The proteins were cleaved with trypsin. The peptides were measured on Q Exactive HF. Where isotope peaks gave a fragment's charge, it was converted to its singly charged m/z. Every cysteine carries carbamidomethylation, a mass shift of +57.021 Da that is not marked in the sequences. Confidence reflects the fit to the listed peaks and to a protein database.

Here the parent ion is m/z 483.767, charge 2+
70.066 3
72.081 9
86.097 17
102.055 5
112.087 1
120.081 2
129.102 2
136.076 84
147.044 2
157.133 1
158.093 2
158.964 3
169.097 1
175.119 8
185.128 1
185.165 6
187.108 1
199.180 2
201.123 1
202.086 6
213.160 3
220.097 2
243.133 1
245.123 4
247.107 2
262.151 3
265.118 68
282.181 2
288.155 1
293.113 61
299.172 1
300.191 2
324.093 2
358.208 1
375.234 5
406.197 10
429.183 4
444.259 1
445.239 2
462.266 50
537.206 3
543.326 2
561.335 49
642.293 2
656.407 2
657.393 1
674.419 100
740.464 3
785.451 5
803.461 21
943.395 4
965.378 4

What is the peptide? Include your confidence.
* YELVSLSR | confident, 99%

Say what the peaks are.
72.081 → immonium V
86.097 → immonium L/I
102.055 → immonium E
112.087 → immonium R-NH3
136.076 → immonium Y
158.093 → y1-NH3
169.097 → int. VS-H2O
175.119 → y1
185.165 → int. LV-CO
187.108 → int. VS
201.123 → int. SL
213.160 → int. LV
243.133 → int. EL
245.123 → y2-NH3
262.151 → y2
265.118 → a2
282.181 → int. LVS-H2O
288.155 → int. SLS
293.113 → b2
300.191 → int. LVS
358.208 → y3-NH3
375.234 → y3
406.197 → b3
444.259 → y4-H2O
445.239 → y4-NH3
462.266 → y4
543.326 → y5-H2O
561.335 → y5
656.407 → y6-H2O
657.393 → y6-NH3
674.419 → y6
785.451 → y7-H2O
803.461 → y7

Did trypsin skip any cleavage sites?
Zero missed sites.

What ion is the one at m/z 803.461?
The ion y7 gives the peak at m/z 803.461; it corresponds to the last 7 residues (ELVSLSR), charge 1+.

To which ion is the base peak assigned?
The peak at m/z 674.419 is the ion y6, which here means the last 6 residues (LVSLSR), charge 1+.

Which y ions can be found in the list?
y1, y2, y3, y4, y5, y6 and y7.